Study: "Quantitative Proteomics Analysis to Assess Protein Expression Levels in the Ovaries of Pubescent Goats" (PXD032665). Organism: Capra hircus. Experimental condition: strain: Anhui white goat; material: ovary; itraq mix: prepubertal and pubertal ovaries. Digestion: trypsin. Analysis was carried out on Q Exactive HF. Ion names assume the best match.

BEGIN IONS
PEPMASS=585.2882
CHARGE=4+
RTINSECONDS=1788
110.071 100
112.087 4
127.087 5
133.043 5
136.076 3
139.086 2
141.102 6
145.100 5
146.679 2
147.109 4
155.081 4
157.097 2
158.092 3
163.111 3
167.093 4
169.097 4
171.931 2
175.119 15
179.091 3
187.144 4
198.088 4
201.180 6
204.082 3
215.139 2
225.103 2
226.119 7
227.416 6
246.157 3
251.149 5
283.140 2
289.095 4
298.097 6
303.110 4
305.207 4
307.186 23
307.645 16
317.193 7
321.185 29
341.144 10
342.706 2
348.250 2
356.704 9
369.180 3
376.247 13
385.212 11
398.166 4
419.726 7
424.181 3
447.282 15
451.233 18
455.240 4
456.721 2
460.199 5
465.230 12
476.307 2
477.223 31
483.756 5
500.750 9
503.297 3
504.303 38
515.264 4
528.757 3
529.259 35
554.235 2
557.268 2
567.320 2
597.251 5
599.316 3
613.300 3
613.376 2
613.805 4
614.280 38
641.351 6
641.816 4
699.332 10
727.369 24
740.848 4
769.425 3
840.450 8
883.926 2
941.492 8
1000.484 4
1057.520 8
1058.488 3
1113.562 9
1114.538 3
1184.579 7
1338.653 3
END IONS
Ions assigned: y1 +R at 175.12; y2 +A at 246.16; y3 +A at 317.19; y4 +C(cam) at 477.22; y5 +H at 614.28; y5²⁺ at 307.65; y6 +L at 727.37; y7 +L at 840.45; y8 +T at 941.49; y9²⁺ +D at 528.76; y10 +G at 1113.56; y10²⁺ at 557.27; y11 +A at 1184.58; y13 +GP at 1338.65; b1 +(itraq8)-A at 376.25; b2 +A at 447.28; b3 +G at 504.30; b4²⁺ +H at 321.19; b5²⁺ +A at 356.70; b6 +G at 769.43; b6²⁺ at 385.21; b7²⁺ +C(cam) at 465.23; b8 +A at 1000.48; b8²⁺ at 500.75; b9 +G at 1057.52; b9²⁺ at 529.26; b11²⁺ +PA at 613.30; b12²⁺ +G at 641.82; b13²⁺ +D at 699.33; y1-NH3 at 158.09; y4-NH3 at 460.20; y5-NH3 at 597.25; b14-H2O²⁺ at 740.85; a1 at 348.25; a3 at 476.31; internal GP-CO at 127.09; internal PA-CO at 141.10; internal GP at 155.08; internal PA at 169.10; internal TL-CO at 187.14; internal TL at 215.14; internal AGP at 226.12; internal LH at 251.15; internal GPAG at 283.14; internal AGC(cam) at 289.10; internal HC(cam) at 298.10; internal C(cam)AA at 303.11; internal PAGD at 341.14; H immonium at 110.07; R-NH3 immonium at 112.09; C(cam) immonium at 133.04; b11²⁺ iso1 at 613.81
Likeliest peptide: (itraq8)-AAGHAGC(cam)AGPAGDTLLHC(cam)AAR, high
Modifications: an iTRAQ 8-plex tag on the N-terminus, carbamidomethylation on C7 and carbamidomethylation on C18
Calculated mass: 2337.1373 Da
Mass error: -5.8 ppm
Explained intensity: 79%
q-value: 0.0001
Neutral mass: 2337.124 Da
Residues whose order the peaks leave open: none